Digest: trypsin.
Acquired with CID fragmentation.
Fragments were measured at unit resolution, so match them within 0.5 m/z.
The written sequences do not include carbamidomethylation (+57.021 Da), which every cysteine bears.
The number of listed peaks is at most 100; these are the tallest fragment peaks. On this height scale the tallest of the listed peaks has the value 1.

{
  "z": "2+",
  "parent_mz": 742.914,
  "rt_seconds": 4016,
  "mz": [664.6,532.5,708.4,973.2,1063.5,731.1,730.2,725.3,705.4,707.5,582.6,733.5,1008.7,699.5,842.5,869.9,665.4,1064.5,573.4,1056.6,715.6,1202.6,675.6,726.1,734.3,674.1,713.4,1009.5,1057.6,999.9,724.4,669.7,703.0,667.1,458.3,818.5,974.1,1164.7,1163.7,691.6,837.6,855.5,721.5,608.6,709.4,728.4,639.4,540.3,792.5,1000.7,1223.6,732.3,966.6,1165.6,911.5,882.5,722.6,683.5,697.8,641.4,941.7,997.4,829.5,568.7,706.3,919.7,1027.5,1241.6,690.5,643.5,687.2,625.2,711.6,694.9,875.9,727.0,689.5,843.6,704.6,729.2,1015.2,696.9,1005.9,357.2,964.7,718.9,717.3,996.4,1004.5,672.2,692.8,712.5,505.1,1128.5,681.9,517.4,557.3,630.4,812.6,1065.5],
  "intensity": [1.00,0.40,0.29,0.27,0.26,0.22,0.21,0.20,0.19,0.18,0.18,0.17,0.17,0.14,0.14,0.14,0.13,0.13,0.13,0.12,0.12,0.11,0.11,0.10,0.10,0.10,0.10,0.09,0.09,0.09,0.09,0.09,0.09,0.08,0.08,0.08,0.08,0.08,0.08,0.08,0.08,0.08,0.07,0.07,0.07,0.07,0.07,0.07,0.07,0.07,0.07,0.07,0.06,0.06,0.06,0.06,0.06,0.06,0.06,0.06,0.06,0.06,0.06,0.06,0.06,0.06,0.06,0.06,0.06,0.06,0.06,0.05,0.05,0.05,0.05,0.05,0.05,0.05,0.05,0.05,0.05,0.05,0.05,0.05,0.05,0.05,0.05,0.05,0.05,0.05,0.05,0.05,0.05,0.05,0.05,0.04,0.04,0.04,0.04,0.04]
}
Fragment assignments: y4 458.3; y5 557.3; y7 713.4; y8 842.5; y9 941.7; y10 1056.6; b8 829.5; b10 1027.5; b11 1128.5; b12 1241.6; y5-NH3 540.3; y6-NH3 639.4; b6-H2O 625.2; b12-H2O 1223.6; y8 iso1 843.6; y10 iso1 1057.6
Rank 1: ESIVDVEGVVTLPK
Confidence: strong
Not ruled out: -
Modifications: none; Formula: C66H113N15O23; Precursor neutral mass: 1483.813 Da